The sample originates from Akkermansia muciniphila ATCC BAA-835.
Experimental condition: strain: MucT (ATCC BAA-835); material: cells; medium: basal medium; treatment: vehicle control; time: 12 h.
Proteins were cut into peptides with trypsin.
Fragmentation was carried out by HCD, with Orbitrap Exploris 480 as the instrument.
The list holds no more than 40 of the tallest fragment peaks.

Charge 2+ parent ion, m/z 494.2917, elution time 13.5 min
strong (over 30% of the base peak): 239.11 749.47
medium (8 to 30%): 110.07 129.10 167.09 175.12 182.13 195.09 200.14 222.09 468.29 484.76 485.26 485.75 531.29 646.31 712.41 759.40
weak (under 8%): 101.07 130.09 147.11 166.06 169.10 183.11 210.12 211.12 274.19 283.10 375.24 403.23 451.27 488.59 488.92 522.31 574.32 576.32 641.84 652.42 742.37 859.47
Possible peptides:
#1 THPALPPVR: 99%
Mass error: +2.7 ppm | Share of listed intensity explained: 43% | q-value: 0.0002 | Protein match: Uncharacterized protein (Amuc_0122, B2ULS3) | Observed mass: 986.569 Da
Marked peaks:
110.07,imm(H)
169.10,internal PA
175.12,y1
211.12,a2
239.11,b2
274.19,y2
375.24,y7++
451.27,y4-NH3
468.29,y4
652.42,y6
749.47,y7